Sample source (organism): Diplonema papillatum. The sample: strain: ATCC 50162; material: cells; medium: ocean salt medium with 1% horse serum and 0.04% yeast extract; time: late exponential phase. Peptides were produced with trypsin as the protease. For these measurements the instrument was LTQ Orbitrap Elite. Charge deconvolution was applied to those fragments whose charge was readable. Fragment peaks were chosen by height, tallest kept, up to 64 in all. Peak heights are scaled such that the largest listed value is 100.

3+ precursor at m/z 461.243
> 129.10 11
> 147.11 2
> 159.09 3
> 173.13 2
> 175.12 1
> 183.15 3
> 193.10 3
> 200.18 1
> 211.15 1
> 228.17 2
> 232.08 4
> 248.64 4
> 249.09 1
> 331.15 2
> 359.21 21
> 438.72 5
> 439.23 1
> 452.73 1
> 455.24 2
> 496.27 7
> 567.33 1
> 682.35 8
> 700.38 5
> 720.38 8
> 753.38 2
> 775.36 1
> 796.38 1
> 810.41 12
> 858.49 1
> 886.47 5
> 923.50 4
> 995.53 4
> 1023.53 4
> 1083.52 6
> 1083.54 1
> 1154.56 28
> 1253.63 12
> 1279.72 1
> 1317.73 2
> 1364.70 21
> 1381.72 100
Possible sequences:
1. TM(+15.99)EINPSHPIVK (0.60)
Fragment annotation: 129.10 = y1-18, 147.11 = y1, 228.17 = y2-18, 249.09 = b2, 455.24 = prec-18^3, 567.33 = y10^2, 1381.72 = prec